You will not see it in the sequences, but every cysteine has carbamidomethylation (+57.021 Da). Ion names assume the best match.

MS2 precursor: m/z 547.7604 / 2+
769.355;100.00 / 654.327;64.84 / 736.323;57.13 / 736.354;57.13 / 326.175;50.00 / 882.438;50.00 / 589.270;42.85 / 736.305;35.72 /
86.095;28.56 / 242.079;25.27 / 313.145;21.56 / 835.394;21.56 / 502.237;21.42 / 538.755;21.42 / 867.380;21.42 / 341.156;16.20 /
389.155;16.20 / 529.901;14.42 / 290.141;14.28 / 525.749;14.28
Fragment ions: {"y6": 769.355, "y5": 654.327, "b3": 326.175, "y7": 882.438, "imm(L/I)": 86.095, "parent-H2O 2+": 538.755}
Suggested sequence: DPLDNTYTR
Certainty: fairly high
Modified residues: none
Elemental formula: C46H71N13O18
Calculated monoisotopic mass: 1093.5040 Da
Precursor error: +2.0 ppm
Share of listed intensity explained: 45%
Species: Escherichia coli
Precursor neutral mass: 1093.506 Da

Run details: This sample is of Escherichia coli origin. The sample: extract: phosphopeptide enrichment. The protease used was trypsin. The data come from TripleTOF 5600.